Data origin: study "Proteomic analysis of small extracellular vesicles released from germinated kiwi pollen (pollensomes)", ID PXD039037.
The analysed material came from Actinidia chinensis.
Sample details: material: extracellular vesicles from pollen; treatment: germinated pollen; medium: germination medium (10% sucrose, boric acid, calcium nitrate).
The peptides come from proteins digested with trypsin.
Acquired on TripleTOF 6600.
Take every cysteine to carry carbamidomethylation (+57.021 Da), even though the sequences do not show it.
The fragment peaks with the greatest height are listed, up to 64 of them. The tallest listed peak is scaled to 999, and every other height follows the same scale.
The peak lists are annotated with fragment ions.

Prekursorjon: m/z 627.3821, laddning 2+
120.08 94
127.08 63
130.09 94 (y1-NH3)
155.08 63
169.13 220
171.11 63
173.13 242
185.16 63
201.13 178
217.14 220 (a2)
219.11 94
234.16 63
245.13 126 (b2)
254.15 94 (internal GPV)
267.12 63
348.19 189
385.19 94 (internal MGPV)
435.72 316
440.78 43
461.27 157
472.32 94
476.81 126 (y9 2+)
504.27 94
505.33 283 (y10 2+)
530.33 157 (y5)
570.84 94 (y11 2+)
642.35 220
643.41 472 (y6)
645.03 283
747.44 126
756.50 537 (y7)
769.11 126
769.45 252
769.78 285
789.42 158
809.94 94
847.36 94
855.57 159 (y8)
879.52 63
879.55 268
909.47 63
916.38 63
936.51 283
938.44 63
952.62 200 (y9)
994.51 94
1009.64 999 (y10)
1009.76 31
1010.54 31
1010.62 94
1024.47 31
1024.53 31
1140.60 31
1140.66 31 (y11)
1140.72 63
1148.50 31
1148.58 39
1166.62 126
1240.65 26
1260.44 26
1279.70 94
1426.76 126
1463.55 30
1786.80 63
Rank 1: LMGPVILNGIVK
Confidence: very likely, 90%
Theoretical neutral mass: 1252.7577 Da
Share of listed intensity explained: 40%
Backbone bonds with an ion: 7 of 11
Neutral mass: 1252.750 Da
Residues the ladder does not order: N8-K12